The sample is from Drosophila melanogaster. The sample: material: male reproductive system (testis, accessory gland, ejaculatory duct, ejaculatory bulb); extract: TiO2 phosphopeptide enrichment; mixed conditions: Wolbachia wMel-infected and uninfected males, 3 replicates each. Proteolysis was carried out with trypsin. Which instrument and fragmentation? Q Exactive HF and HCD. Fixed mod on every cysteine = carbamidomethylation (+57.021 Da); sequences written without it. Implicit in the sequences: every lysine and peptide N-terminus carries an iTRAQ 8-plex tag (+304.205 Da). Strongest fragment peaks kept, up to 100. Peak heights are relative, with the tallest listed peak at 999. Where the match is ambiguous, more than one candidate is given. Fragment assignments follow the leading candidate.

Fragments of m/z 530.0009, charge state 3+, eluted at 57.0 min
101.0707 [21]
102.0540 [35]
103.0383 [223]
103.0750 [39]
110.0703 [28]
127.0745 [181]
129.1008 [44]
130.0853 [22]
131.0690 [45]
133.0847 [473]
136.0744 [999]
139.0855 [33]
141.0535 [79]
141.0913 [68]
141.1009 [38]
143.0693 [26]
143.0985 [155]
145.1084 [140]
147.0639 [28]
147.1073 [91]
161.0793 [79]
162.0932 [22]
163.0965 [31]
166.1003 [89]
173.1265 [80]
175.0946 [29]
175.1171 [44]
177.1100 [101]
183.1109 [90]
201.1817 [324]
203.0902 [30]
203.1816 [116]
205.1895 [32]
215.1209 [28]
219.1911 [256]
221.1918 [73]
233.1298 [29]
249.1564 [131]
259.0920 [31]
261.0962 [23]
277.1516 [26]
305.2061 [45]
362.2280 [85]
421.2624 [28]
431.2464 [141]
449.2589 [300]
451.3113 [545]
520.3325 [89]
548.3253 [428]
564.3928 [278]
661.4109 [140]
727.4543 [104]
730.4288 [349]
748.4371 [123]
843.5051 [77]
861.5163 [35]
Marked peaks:
  451.3113 y1 +K
  564.3928 y2 +L
  727.4543 y3 +Y
  362.2280 b1 +G
  449.2589 b2 +S
  548.3253 b3 +V
  661.4109 b4 +I
  748.4371 b5 +S
  861.5163 b6 +L
  431.2464 b2-H2O
  730.4288 b5-H2O
  843.5051 b6-H2O
  421.2624 a2
  520.3325 a3
  249.1564 int(LY-CO)
  277.1516 int(LY)
  136.0744 imm Y
  305.2061 whole tag
Rank 1: GSVISLYLK, secure
Formula: C60[13C]14H126N16[15N]2O19
Calculated mass: 1586.9857 Da
Explained intensity: 55%
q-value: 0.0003
Neutral mass: 1586.981 Da